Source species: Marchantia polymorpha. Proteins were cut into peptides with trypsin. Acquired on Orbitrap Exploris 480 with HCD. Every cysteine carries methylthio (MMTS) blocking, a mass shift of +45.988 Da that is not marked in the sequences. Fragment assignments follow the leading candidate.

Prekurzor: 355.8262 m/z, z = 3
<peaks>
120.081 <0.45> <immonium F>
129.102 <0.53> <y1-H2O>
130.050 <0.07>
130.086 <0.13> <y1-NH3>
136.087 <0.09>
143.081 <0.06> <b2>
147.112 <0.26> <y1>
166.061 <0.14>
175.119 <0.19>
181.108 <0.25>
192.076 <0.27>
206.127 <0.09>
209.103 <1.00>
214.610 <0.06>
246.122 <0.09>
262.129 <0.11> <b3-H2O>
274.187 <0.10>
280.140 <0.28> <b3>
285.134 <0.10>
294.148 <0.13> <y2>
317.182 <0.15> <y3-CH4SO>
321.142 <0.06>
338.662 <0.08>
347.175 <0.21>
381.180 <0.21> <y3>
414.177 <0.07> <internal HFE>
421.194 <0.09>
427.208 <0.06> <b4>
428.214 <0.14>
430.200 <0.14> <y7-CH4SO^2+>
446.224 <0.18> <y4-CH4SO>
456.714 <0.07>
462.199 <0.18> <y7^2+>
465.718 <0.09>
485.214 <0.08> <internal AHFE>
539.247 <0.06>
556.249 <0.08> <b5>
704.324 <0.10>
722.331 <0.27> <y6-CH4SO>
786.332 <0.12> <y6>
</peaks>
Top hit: AAHFEESM[Oxidation]K (0.99)
Modifications: oxidation on M8
Molecular formula: C45H68N12O16S
Theoretical neutral mass: 1064.4597 Da
Mass error: -2.7 ppm
Explained intensity: 51%
Backbone bonds with an ion: 7 of 8
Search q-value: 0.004
Species: Marchantia polymorpha
Neutral mass: 1064.457 Da
Order not fixed by the main ion series: none